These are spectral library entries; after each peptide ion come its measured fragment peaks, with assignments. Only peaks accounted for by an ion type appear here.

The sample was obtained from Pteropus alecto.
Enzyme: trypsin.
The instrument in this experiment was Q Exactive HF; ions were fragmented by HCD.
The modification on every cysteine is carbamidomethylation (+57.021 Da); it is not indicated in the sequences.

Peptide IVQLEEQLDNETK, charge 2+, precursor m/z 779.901
101.071: I = 65 = imm Q
102.055: I = 14 = imm E
129.102: I = 13 = y1-H2O
130.086: I = 7 = y1-NH3
147.113: I = 16 = y1
185.165: I = 100 = a2
213.160: I = 48 = b2
214.155: I = 24 = QL-CO internal
215.139: I = 5 = LE-CO internal
225.123: I = 12 = LE-H2O internal
228.134: I = 27 = VQ internal
230.150: I = 4 = y2-H2O
240.097: I = 7 = EQ-H2O internal
241.082: I = 8 = EE-H2O internal
242.150: I = 17 = QL internal
243.133: I = 9 = LE internal
244.094: I = 5 = NE internal
248.160: I = 25 = y2
258.109: I = 8 = EQ internal
259.092: I = 10 = EE internal
341.218: I = 66 = b3
353.181: I = 8 = QLE-H2O internal
359.192: I = 9 = y3-H2O
371.191: I = 9 = QLE internal
377.203: I = 6 = y3
454.301: I = 6 = b4
474.218: I = 4 = y4-NH3
491.246: I = 27 = y4
500.236: I = 6 = QLEE internal
606.273: I = 28 = y5
664.819: I = 24 = y11-H2O²⁺
719.357: I = 28 = y6
830.388: I = 11 = y7-NH3
847.416: I = 16 = y7
958.450: I = 8 = y8-H2O
959.428: I = 5 = y8-NH3
976.456: I = 30 = y8
1087.489: I = 8 = y9-H2O
1105.500: I = 45 = y9
1201.559: I = 4 = y10-NH3
1218.583: I = 36 = y10
1329.620: I = 16 = y11-NH3
1346.635: I = 9 = y11
Match probability: 0.99

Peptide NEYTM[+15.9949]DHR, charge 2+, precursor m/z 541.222
102.055: I = 40 = imm E
110.072: I = 17 = imm H
112.088: I = 7 = imm R-NH3
136.076: I = 46 = imm Y
158.093: I = 4 = y1-NH3
175.119: I = 34 = y1
216.099: I = 49 = a2
226.083: I = 26 = b2-H2O
237.123: I = 6 = YT-CO internal
244.093: I = 32 = b2
265.119: I = 8 = YT internal
295.148: I = 5 = y2-NH3
312.179: I = 100 = y2
338.149: I = 5 = y5²⁺
407.158: I = 6 = b3
419.677: I = 11 = y6²⁺
427.202: I = 6 = y3
510.243: I = 11 = y4-CH4SO
574.241: I = 10 = y4
611.290: I = 29 = y5-CH4SO
675.291: I = 27 = y5
774.356: I = 30 = y6-CH4SO
838.348: I = 27 = y6
Match probability: 0.99

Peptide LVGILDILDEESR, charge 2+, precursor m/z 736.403
112.087: I = 3 = imm R-NH3
143.118: I = 28 = GI-CO internal
158.092: I = 4 = y1-NH3
171.113: I = 11 = GI internal
175.119: I = 9 = y1
185.165: I = 100 = a2
199.180: I = 6 = IL-CO internal
213.160: I = 58 = b2
227.175: I = 5 = IL internal
242.186: I = 5 = a3
245.077: I = 4 = DE internal
262.150: I = 24 = y2
270.181: I = 92 = b3
284.196: I = 11 = GIL internal
342.201: I = 8 = ILD internal
355.270: I = 29 = a4
383.266: I = 12 = b4
391.193: I = 7 = y3
399.223: I = 10 = GILD internal
502.226: I = 7 = y4-H2O
520.238: I = 25 = y4
635.264: I = 18 = y5
748.347: I = 36 = y6
861.432: I = 39 = y7
976.458: I = 55 = y8
1089.542: I = 73 = y9
1202.635: I = 5 = y10
1259.648: I = 49 = y11
Match probability: 0.99

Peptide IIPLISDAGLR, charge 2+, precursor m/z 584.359
112.087: I = 5 = imm R-NH3
158.092: I = 9 = y1-NH3
175.119: I = 20 = y1
199.181: I = 100 = a2
227.175: I = 47 = b2
324.229: I = 8 = b3
416.263: I = 39 = y4
471.273: I = 28 = y9²⁺
531.287: I = 10 = y5
618.322: I = 50 = y6
731.405: I = 73 = y7
844.487: I = 28 = y8
941.538: I = 37 = y9
Match probability: 0.99